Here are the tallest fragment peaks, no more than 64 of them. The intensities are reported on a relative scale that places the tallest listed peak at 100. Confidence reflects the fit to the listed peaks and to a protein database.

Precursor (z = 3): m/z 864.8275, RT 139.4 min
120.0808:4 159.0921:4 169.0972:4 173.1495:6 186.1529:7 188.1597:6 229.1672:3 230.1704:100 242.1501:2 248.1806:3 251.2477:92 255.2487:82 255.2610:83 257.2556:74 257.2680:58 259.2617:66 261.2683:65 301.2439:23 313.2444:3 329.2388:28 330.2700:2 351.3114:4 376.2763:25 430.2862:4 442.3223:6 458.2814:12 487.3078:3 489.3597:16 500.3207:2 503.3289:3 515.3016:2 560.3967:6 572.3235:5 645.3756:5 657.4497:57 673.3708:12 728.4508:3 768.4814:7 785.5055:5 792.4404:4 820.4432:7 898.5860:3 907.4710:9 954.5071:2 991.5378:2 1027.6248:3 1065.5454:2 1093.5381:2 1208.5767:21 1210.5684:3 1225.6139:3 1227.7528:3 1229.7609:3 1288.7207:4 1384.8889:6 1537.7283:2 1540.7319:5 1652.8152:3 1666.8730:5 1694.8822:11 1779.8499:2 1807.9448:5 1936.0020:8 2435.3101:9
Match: (+229.16)-VEGGTFSWDK(+229.16)ELQPALK(+229.16)
Probability correct: 99%
Molecular formula: C111[13C]12H193N24[15N]3O33
Precursor mass error: +1.5 ppm
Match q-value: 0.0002
Source protein: ABC-type glutathione-S-conjugate transporter (MGAL_10B069087, A0A8B6BQI9)
Residues: 652-668
Taxon: Mytilus galloprovincialis
Observed mass: 2591.461 Da
Stretches of unproven order: none
Fragment annotation:
* 376.2763 = y1
* 489.3597 = y2
* 560.3967 = y3
* 657.4497 = y4
* 785.5055 = y5
* 898.5860 = y6
* 1027.6248 = y7
* 1384.8889 = y8
* 329.2388 = b1
* 458.2814 = b2
* 515.3016 = b3
* 572.3235 = b4
* 673.3708 = b5
* 820.4432 = b6
* 907.4710 = b7
* 1093.5381 = b8
* 1208.5767 = b9
* 1694.8822 = b11
* 1807.9448 = b12
* 1936.0020 = b13
* 768.4814 = y5-17
* 301.2439 = a1
* 430.2862 = a2
* 487.3078 = a3
* 645.3756 = a5
* 792.4404 = a6
* 1666.8730 = a11
* 728.4508 = internal K(+229.16)ELQ
* 120.0808 = imm. F
* 159.0921 = imm. W
* 230.1704 = whole tag

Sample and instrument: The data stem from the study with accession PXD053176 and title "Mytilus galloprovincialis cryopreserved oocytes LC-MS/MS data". Origin (species): Mytilus galloprovincialis. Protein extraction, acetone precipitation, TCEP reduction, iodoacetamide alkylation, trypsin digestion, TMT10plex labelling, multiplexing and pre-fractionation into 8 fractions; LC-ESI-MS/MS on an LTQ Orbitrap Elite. Peptides were produced with trypsin as the protease. The mass spectrometer used for acquisition was LTQ Orbitrap Elite.